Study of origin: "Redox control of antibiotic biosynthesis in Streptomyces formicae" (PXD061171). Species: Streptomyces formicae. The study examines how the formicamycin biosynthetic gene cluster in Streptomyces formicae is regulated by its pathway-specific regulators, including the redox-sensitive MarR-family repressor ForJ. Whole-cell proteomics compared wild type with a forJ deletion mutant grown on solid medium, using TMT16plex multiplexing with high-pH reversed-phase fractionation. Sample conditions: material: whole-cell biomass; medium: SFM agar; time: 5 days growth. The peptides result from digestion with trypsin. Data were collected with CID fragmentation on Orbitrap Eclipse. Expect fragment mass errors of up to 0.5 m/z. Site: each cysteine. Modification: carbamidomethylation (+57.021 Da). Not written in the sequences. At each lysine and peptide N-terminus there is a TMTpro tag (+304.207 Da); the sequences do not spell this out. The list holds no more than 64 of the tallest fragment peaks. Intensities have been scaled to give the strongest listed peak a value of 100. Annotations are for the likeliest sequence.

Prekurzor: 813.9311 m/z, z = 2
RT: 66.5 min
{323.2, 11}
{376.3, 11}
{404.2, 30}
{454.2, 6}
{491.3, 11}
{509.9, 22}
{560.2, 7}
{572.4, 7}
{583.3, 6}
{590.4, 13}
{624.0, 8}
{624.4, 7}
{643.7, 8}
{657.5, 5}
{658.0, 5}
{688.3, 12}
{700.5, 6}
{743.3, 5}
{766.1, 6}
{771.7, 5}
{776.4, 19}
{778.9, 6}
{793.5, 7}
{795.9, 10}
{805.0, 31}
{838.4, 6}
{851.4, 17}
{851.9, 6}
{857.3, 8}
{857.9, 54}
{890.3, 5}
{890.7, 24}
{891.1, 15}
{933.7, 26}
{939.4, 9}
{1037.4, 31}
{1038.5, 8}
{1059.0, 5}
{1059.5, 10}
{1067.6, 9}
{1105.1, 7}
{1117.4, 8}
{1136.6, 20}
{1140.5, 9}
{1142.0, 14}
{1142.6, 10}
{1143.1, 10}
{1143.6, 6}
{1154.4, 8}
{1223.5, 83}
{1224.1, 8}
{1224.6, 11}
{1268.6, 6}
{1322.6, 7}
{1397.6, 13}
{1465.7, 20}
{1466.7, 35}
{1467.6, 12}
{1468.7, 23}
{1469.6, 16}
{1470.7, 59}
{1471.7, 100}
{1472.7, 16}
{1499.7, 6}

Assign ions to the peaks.
- 560.2: y6+
- 688.3: y8+
- 851.4: y9+
- 1037.4: y10+
- 1136.6: y11+
- 1223.5: y12+
- 404.2: b1+
- 491.3: b2+
- 590.4: b3+
- 776.4: b4+
- 939.4: b5+
- 1067.6: b7+
- 1268.6: b10+
- 572.4: b3-H2O+
- 376.3: a1+
- 805.0: precursor-H2O++
- 1038.5: y10+ 13C

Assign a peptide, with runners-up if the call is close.
VSVWYGASGGPSR, 99%

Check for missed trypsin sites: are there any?
No site was missed.

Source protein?
Integrin-like protein (KY5_7577, A0A291QMC9), residues 300 to 312.

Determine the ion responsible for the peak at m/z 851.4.
The peak at m/z 851.4 is the ion y9+, which here means the last 9 residues (YGASGGPSR), charge 1+.